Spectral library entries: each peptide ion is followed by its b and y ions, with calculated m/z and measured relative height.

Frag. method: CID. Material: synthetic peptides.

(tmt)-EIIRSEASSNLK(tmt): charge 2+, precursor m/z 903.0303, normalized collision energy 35
{359.213, 15} (b1)
{376.276, 31} (y1)
{472.297, 13} (b2)
{489.360, 14} (y2)
{585.381, 10} (b3)
{601.833, 4} (b9^2+)
{603.403, 9} (y3)
{610.843, 3} (y9^2+)
{658.854, 15} (b10^2+)
{667.385, 9} (y10^2+)
{690.435, 13} (y4)
{715.396, 18} (b11^2+)
{723.927, 100} (y11^2+)
{741.482, 20} (b4)
{777.467, 18} (y5)
{828.514, 5} (b5)
{848.504, 52} (y6)
{957.557, 45} (b6)
{977.547, 11} (y7)
{1028.594, 8} (b7)
{1064.578, 30} (y8)
{1115.626, 5} (b8)
{1202.658, 5} (b9)
{1220.680, 7} (y9)
{1316.701, 18} (b10)
{1333.764, 5} (y10)
{1429.785, 25} (b11)
{1446.848, 8} (y11)

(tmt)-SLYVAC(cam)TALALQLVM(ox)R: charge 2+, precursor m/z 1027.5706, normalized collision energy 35
{430.286, 33} (b2)
{593.350, 100} (b3)
{692.418, 100} (b4)
{763.455, 67} (b5)
{923.486, 33} (b6)
{1095.571, 33} (b8)
{1208.655, 67} (b9)
{1279.692, 67} (b10)
{1362.723, 67} (y12)

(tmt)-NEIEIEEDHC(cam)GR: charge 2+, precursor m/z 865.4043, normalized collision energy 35
{344.213, 6} (b1)
{392.171, 2} (y3)
{473.256, 23} (b2)
{529.230, 100} (y4)
{586.340, 14} (b3)
{644.257, 15} (y5)
{669.822, 7} (b9^2+)
{693.801, 2} (y11^2+)
{715.382, 31} (b4)
{749.838, 6} (b10^2+)
{773.299, 15} (y6)
{778.348, 5} (b11^2+)
{828.466, 18} (b5)
{902.342, 10} (y7)
{957.509, 21} (b6)
{1015.426, 17} (y8)
{1086.552, 14} (b7)
{1144.469, 13} (y9)
{1201.579, 90} (b8)
{1257.553, 18} (y10)
{1338.637, 3} (b9)
{1386.595, 4} (y11)
{1555.690, 4} (b11)

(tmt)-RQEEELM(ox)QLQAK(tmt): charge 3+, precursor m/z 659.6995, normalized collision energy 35
{322.190, 13} (b3^2+)
{376.276, 53} (y1)
{386.711, 13} (b4^2+)
{447.313, 87} (y2)
{451.232, 20} (b5^2+)
{507.775, 20} (b6^2+)
{575.371, 100} (y3)
{581.292, 27} (b7^2+)
{603.342, 7} (y8^2+)
{645.321, 73} (b8^2+)
{688.456, 60} (y4)
{701.864, 80} (b9^2+)
{765.893, 73} (b10^2+)
{801.411, 33} (b11^2+)
{816.514, 20} (y5)
{901.458, 13} (b5)
{1014.542, 13} (b6)
{1161.577, 13} (b7)

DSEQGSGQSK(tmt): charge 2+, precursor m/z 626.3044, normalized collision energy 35
{203.066, 4} (b2)
{332.109, 14} (b3)
{376.276, 48} (y1)
{396.724, 4} (y6^2+)
{460.167, 28} (b4)
{460.754, 55} (y7^2+)
{463.308, 66} (y2)
{517.189, 53} (b5)
{525.275, 38} (y8^2+)
{591.366, 52} (y3)
{604.221, 100} (b6)
{648.388, 58} (y4)
{661.242, 8} (b7)
{735.420, 37} (y5)
{789.301, 30} (b8)
{792.441, 73} (y6)
{876.333, 26} (b9)
{1049.542, 4} (y8)

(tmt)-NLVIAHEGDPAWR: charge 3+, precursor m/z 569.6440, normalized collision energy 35
{344.213, 1} (b1)
{439.276, 25} (b6^2+)
{457.297, 4} (b2)
{484.223, 8} (y8^2+)
{503.798, 19} (b7^2+)
{519.741, 2} (y9^2+)
{529.288, 77} (y4)
{532.309, 4} (b8^2+)
{556.366, 12} (b3)
{589.822, 100} (b9^2+)
{644.315, 2} (y5)
{669.450, 16} (b4)
{673.867, 4} (b11^2+)
{701.337, 17} (y6)
{740.487, 32} (b5)
{766.907, 2} (b12^2+)
{830.379, 15} (y7)
{967.438, 4} (y8)
{1038.475, 1} (y9)